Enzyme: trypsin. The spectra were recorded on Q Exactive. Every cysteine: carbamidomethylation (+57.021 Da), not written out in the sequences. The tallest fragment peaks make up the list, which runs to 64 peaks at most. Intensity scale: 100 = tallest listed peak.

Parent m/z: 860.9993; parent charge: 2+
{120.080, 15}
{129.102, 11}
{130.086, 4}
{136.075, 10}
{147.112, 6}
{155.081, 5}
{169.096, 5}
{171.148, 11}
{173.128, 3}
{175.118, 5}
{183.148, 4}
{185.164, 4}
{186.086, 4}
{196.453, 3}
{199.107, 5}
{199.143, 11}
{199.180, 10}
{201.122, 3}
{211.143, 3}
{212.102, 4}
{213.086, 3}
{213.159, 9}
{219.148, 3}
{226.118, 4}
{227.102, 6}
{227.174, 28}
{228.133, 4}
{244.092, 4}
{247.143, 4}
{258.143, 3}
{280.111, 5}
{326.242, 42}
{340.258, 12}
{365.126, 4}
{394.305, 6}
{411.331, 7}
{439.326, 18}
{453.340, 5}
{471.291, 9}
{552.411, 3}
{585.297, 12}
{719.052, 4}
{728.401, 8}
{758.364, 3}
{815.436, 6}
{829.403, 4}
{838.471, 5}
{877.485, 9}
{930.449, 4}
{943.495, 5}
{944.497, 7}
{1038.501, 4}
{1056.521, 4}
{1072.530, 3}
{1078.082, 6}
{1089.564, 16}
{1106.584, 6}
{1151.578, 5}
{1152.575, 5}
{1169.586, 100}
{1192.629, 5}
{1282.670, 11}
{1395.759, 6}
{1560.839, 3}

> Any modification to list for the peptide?
None.

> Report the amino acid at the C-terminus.
R (arginine).

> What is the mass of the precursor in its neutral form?
Take the m/z, subtract 1.00728, multiply what remains by 2, and you get 1719.984 Da.

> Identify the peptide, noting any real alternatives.
LLVLLPEQSPGTLANR [99%]

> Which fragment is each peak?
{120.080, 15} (unassigned)
{129.102, 11} (unassigned)
{130.086, 4} (unassigned)
{136.075, 10} (unassigned)
{147.112, 6} (unassigned)
{155.081, 5} (int(PG))
{169.096, 5} (unassigned)
{171.148, 11} (unassigned)
{173.128, 3} (unassigned)
{175.118, 5} (y1)
{183.148, 4} (int(LP-CO))
{185.164, 4} (int(LV-CO))
{186.086, 4} (int(AN))
{196.453, 3} (unassigned)
{199.107, 5} (int(PE-CO))
{199.143, 11} (unassigned)
{199.180, 10} (a2)
{201.122, 3} (unassigned)
{211.143, 3} (int(LP))
{212.102, 4} (unassigned)
{213.086, 3} (unassigned)
{213.159, 9} (int(LV))
{219.148, 3} (unassigned)
{226.118, 4} (unassigned)
{227.102, 6} (int(PE))
{227.174, 28} (b2)
{228.133, 4} (unassigned)
{244.092, 4} (unassigned)
{247.143, 4} (unassigned)
{258.143, 3} (unassigned)
{280.111, 5} (unassigned)
{326.242, 42} (b3)
{340.258, 12} (unassigned)
{365.126, 4} (unassigned)
{394.305, 6} (unassigned)
{411.331, 7} (a4)
{439.326, 18} (b4)
{453.340, 5} (unassigned)
{471.291, 9} (unassigned)
{552.411, 3} (b5)
{585.297, 12} (y11^2)
{719.052, 4} (unassigned)
{728.401, 8} (y7)
{758.364, 3} (unassigned)
{815.436, 6} (y8)
{829.403, 4} (unassigned)
{838.471, 5} (unassigned)
{877.485, 9} (unassigned)
{930.449, 4} (unassigned)
{943.495, 5} (y9)
{944.497, 7} (y9 13C)
{1038.501, 4} (unassigned)
{1056.521, 4} (unassigned)
{1072.530, 3} (y10)
{1078.082, 6} (unassigned)
{1089.564, 16} (unassigned)
{1106.584, 6} (unassigned)
{1151.578, 5} (y11-H2O)
{1152.575, 5} (y11-H2O 13C)
{1169.586, 100} (y11)
{1192.629, 5} (unassigned)
{1282.670, 11} (y12)
{1395.759, 6} (y13)
{1560.839, 3} (unassigned)

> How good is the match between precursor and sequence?
-2.5 ppm, based on a calculated m/z of 861.0014.